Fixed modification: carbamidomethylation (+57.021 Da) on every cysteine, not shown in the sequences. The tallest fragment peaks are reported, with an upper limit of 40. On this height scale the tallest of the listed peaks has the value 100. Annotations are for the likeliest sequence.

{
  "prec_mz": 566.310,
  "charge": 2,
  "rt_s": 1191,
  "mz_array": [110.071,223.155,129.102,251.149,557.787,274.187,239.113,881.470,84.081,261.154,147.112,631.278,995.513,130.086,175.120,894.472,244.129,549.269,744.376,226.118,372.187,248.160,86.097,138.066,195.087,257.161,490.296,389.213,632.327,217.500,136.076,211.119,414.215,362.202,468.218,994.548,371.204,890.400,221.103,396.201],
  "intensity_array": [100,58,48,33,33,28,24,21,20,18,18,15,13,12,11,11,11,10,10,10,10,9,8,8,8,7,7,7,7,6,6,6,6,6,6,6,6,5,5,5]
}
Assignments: 147.112 (y(1) +K), 248.160 (y(2) +T), 362.202 (y(3) +N), 490.296 (y(4) +K), 881.470 (y(7) +YID), 994.548 (y(8) +I), 251.149 (b(2) +HI), 414.215 (b(3) +Y), 129.102 (y(1)-18), 130.086 (y(1)-17), 396.201 (b(3)-18), 223.155 (a(2)), 244.129 (internal DK), 84.081 (imm. K-17), 86.097 (imm. L/I), 110.071 (imm. H), 136.076 (imm. Y)
Candidate peptides: {"HIYIDKNTK": "99%"}
Matched intensity: 59% | Protein: Succinate--CoA ligase [ADP/GDP-forming] subunit alpha, mitochondrial (Suclg1, Q9WUM5) | Location: 49-57 | Taxon: Mus musculus | Measured neutral mass: 1130.605 Da | Residues the ladder does not order: I4-D5

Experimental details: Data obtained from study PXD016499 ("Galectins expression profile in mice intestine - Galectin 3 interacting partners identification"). The sample was obtained from Mus musculus. Recorded for this sample: strain: C57BL/6; material: jejunum enterocytes. Cleavage enzyme: trypsin. MS2 fragmentation method: HCD.